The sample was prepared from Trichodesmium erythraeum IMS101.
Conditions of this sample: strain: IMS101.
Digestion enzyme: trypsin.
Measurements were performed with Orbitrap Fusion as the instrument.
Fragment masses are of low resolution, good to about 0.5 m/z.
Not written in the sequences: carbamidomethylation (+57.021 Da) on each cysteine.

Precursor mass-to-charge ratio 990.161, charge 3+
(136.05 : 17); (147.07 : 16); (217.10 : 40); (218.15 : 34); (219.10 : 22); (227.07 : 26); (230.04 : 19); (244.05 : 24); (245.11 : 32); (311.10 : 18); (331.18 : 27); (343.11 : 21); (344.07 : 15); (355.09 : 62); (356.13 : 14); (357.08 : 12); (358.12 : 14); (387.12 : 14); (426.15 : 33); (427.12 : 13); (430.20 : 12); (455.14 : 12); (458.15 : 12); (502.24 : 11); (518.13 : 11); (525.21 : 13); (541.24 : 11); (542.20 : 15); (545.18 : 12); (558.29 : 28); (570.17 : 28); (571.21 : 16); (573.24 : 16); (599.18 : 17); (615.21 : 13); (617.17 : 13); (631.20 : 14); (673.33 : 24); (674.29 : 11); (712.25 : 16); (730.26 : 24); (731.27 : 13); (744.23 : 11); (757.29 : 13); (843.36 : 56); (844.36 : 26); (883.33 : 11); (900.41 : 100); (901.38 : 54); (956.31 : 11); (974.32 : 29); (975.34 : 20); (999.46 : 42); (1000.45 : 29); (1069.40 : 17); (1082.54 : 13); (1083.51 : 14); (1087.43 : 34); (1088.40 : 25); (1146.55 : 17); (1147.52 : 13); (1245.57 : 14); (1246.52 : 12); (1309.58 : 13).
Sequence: MILSGELDDLPEQAFYM(ox)VGGIDQVIAK 99%
Formula: C132H210N30O43S2
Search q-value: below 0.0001
Taxon: Trichodesmium erythraeum
Neutral mass: 2967.461 Da
Residues the ladder does not order: M1-I2, S4-G5, P11-A14, G20-I21, I25-A26
Annotation:
(136.05 : 17) immonium Y; (147.07 : 16) y1; (217.10 : 40) a2; (218.15 : 34) ?; (219.10 : 22) ?; (227.07 : 26) b2-H2O; (230.04 : 19) ?; (244.05 : 24) ?; (245.11 : 32) b2; (311.10 : 18) ?; (331.18 : 27) y3; (343.11 : 21) ?; (344.07 : 15) ?; (355.09 : 62) ?; (356.13 : 14) ?; (357.08 : 12) ?; (358.12 : 14) b3; (387.12 : 14) ?; (426.15 : 33) ?; (427.12 : 13) ?; (430.20 : 12) y4; (455.14 : 12) ?; (458.15 : 12) ?; (502.24 : 11) b5; (518.13 : 11) ?; (525.21 : 13) ?; (541.24 : 11) y5-NH3; (542.20 : 15) ?; (545.18 : 12) ?; (558.29 : 28) y5; (570.17 : 28) ?; (571.21 : 16) ?; (573.24 : 16) ?; (599.18 : 17) ?; (615.21 : 13) ?; (617.17 : 13) ?; (631.20 : 14) b6; (673.33 : 24) y6; (674.29 : 11) y6 13C; (712.25 : 16) b13-H2O^2+; (730.26 : 24) ?; (731.27 : 13) ?; (744.23 : 11) b7; (757.29 : 13) b14^2+; (843.36 : 56) y8; (844.36 : 26) y8 13C; (883.33 : 11) ?; (900.41 : 100) y9; (901.38 : 54) y9 13C; (956.31 : 11) b9-H2O; (974.32 : 29) b9; (975.34 : 20) b9 13C; (999.46 : 42) y10; (1000.45 : 29) y10 13C; (1069.40 : 17) b10-H2O; (1082.54 : 13) ?; (1083.51 : 14) ?; (1087.43 : 34) b10; (1088.40 : 25) b10 13C; (1146.55 : 17) y11; (1147.52 : 13) y11 13C; (1245.57 : 14) ?; (1246.52 : 12) ?; (1309.58 : 13) y12.